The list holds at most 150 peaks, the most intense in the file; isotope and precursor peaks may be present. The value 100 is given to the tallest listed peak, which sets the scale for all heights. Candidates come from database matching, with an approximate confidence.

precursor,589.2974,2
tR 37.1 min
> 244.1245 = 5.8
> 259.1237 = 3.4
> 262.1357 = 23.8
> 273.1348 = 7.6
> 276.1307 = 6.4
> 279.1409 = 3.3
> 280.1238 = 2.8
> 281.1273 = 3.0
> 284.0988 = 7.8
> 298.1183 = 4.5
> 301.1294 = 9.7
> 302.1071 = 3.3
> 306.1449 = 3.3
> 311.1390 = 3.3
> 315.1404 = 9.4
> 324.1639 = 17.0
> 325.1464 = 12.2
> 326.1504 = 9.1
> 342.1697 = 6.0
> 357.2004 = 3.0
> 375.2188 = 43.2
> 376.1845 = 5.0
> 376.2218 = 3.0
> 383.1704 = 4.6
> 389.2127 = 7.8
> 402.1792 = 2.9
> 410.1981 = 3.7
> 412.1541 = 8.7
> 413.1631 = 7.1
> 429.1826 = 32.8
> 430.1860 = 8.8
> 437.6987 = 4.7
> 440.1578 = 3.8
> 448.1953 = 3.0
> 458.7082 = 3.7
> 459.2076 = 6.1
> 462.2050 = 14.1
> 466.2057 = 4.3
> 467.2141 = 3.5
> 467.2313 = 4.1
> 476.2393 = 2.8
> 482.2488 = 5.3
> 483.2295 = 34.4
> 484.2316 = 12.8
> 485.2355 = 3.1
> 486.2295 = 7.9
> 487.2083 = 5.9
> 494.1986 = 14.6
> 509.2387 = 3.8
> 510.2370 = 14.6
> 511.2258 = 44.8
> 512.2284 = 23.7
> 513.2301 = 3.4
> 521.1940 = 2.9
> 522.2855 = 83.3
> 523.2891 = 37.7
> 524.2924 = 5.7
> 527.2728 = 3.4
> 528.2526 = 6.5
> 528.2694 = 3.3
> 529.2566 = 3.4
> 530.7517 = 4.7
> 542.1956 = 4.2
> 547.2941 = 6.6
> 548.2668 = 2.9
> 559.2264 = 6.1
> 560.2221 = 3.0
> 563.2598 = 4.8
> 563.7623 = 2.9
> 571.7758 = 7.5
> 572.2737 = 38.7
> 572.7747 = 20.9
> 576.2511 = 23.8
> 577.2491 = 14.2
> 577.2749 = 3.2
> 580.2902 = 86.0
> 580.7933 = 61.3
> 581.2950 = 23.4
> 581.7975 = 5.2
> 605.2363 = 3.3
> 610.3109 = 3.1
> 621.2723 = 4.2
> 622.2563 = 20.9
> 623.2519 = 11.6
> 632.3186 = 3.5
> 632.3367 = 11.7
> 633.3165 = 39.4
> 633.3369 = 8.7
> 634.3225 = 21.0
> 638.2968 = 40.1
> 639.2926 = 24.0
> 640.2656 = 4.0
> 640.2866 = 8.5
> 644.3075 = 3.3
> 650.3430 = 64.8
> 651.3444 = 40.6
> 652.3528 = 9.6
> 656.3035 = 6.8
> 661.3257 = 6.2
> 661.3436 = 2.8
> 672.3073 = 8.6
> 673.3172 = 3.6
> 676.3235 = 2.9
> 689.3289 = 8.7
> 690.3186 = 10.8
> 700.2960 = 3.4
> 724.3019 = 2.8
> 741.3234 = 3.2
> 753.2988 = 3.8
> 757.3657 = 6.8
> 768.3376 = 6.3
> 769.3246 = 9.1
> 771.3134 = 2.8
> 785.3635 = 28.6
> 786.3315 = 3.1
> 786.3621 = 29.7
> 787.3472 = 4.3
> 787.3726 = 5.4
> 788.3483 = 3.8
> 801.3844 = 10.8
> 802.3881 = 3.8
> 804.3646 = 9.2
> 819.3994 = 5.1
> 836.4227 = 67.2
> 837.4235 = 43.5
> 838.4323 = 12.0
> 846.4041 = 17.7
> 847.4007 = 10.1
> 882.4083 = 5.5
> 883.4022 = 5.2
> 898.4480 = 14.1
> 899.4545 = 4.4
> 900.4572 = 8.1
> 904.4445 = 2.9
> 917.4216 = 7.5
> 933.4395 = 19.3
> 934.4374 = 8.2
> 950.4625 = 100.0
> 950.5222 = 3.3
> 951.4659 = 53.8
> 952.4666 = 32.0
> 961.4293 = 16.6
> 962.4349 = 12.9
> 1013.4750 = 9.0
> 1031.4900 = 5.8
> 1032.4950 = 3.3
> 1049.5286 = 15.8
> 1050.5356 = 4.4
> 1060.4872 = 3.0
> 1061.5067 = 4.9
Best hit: QVNWQFIDK [high, 99%]
Mods: none
Precursor error: -10.6 ppm
Explained intensity: 66%
Backbone bonds with an ion: 8 of 8
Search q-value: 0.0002
Order not fixed by the main ion series: none
Ion assignments:
950.4625  y7
580.2902  precursor-H2O^2
522.2855  y4
836.4227  y6
650.3430  y5
580.7933  precursor-H2O^2 M+1
951.4659  y7 M+1
511.2258  b4-NH3
837.4235  y6 M+1
375.2188  y3
651.3444  y5 M+1
638.2968  b5-H2O
633.3165  y5-NH3
523.2891  y4 M+1
429.1826  internal-NWQ
952.4666  y7 M+2
785.3635  b6-H2O
576.2511  internal-NWQF
262.1357  y2
512.2284  b4-NH3 M+1
581.2950  precursor-H2O^2 M+2
634.3225  y5-NH3 M+1
933.4395  y7-NH3
324.1639  b3-H2O
1049.5286  y8
510.2370  b4-H2O
577.2491  internal-NWQF M+1
898.4480  b7-H2O
462.2050  internal-WQF
325.1464  b3-NH3
838.4323  y6 M+2
632.3367  y5-H2O
652.3528  y5 M+2
315.1404  internal-WQ
1013.4750  b8-H2O
430.1860  internal-NWQ M+1
633.3369  y5-H2O M+1
934.4374  y7-NH3 M+1
389.2127  internal-QFI
656.3035  b5
528.2526  b4
276.1307  internal-QF
342.1697  b3
244.1245  y2-H2O
1031.4900  b8
524.2924  y4 M+2
581.7975  precursor-H2O^2 M+3
819.3994  y6-NH3
376.1845  internal-FID
899.4545  b7-H2O M+1
1050.5356  y8 M+1
410.1981  y6-NH3^2
513.2301  b4-NH3 M+2
529.2566  b4 M+1
1032.4950  b8 M+1
376.2218  y3 M+1

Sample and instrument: Recorded for this sample: organism: Macaca fascicularis; material: sperm. Proteins were cut into peptides with trypsin. Acquired on timsTOF Pro.